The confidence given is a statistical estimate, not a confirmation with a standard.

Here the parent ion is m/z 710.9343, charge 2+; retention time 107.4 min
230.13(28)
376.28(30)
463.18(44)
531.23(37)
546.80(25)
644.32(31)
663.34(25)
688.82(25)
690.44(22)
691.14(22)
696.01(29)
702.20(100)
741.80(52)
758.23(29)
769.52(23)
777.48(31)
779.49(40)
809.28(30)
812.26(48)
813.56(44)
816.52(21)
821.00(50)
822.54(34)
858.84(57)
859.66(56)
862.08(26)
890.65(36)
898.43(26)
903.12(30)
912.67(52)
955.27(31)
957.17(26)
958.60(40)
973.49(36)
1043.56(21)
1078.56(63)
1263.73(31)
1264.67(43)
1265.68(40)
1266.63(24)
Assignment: [+229.1629]-LGMLNTVSK[+229.1629] (prob. 99%)
Modified residues: a TMT 6/10/11-plex tag on the N-terminus and a TMT 6/10/11-plex tag on K9
Elemental formula: C57[13C]8H115N13[15N]2O17S
Explained intensity: 32%
Cleavages seen: 6 of 8
Source protein: Endophilin-A3 (SH3GL3, Q99963)
Residues: 68-76
Organism: Homo sapiens
Peak annotations:
702.20 precursor-H2O 2+
1078.56 y8
463.18 y2
958.60 b7
531.23 b3
890.65 y6
777.48 y5
644.32 b4
376.28 y1
758.23 b5
663.34 y4

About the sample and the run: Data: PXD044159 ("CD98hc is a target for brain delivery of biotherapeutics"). Sample: Homo sapiens. The protease used was trypsin. Acquired on Orbitrap Fusion with CID. Fragment masses are of low resolution, good to about 0.5 m/z.